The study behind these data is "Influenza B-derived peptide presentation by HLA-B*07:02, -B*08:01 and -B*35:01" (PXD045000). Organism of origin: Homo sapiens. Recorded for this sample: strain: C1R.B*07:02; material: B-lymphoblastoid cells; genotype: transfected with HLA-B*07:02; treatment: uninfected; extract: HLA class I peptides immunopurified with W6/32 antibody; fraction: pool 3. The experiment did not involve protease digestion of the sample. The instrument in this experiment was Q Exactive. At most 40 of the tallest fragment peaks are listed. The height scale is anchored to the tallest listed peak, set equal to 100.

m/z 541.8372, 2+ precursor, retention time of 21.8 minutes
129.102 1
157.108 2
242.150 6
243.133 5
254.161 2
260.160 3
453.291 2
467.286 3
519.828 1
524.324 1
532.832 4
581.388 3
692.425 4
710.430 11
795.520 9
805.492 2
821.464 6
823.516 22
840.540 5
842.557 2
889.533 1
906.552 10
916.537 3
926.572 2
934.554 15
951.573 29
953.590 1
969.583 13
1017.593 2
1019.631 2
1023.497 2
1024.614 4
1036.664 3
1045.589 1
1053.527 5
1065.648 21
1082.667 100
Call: RPKAKEIQL (confidence 0.99)
Elemental formula: C48H87N15O13 | Precursor mass error: -0.9 ppm | Matched intensity: 71% | Bond coverage: 7 of 8 | From protein: Fibronectin type-III domain-containing protein 3A (FNDC3A, Q9Y2H6) | Location: 673-681 | Order taken from the database: K3-A4
Ion assignments: 260.16: y_2+; 926.57: y_8+; 254.16: b_2+; 453.29: b_4+; 581.39: b_5+; 710.43: b_6+; 823.52: b_7+; 951.57: b_8+; 242.15: y_2-H2O+; 243.13: y_2-NH3+; 692.43: b_6-H2O+; 934.55: b_8-NH3+; 467.29: b_8-H2O++; 795.52: a_7+; 532.83: parent-H2O++; 1082.67: parent+